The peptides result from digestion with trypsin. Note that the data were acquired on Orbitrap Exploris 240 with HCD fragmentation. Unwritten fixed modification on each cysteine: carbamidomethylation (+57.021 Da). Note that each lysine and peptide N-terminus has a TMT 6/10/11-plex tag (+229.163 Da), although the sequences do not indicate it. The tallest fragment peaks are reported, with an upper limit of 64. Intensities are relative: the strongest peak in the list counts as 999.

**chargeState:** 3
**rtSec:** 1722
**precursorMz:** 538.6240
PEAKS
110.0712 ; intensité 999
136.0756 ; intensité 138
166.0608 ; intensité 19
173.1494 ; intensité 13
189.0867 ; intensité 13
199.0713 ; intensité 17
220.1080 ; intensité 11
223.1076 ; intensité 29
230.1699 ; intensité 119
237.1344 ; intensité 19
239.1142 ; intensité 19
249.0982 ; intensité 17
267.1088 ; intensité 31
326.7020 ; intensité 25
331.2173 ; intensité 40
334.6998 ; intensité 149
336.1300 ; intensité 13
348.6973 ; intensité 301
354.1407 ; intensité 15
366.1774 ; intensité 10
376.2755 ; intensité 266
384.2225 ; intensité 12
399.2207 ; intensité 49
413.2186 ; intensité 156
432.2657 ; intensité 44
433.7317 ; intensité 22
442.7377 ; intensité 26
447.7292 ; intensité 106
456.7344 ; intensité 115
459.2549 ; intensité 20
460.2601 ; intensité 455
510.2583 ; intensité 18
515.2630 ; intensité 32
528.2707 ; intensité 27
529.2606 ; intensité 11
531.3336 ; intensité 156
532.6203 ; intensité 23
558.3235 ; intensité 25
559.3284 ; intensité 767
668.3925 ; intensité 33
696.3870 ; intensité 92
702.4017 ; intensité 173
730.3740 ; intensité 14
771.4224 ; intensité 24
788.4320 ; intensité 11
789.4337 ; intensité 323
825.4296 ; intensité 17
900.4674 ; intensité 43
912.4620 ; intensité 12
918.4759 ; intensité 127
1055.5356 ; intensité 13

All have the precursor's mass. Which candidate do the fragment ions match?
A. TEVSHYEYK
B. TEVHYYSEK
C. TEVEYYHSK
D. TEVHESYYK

It is D, TEVHESYYK. How many b and y ions does each candidate match? 8 for A, 9 for B, 6 for C and 15 for D.

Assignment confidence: 99%
Fragment assignments: {"110.0712": "imm. H", "136.0756": "imm. Y", "230.1699": "whole tag", "237.1344": "internal-VH", "239.1142": "internal-HE-CO", "249.0982": "internal-HE-H2O", "267.1088": "internal-HE", "331.2173": "b1", "336.1300": "internal-HES-H2O", "348.6973": "b4++", "354.1407": "internal-HES", "366.1774": "internal-EVH", "376.2755": "y1", "413.2186": "b5++", "432.2657": "a2", "447.7292": "b6-H2O++", "456.7344": "b6++", "460.2601": "b2", "528.2707": "y6++", "529.2606": "b7-H2O++", "531.3336": "a3", "532.6203": "p-H2O+++", "559.3284": "b3", "668.3925": "a4", "696.3870": "b4", "702.4017": "y3", "771.4224": "y4-H2O", "789.4337": "y4", "825.4296": "b5", "900.4674": "y5-H2O", "912.4620": "b6", "918.4759": "y5", "1055.5356": "y6"}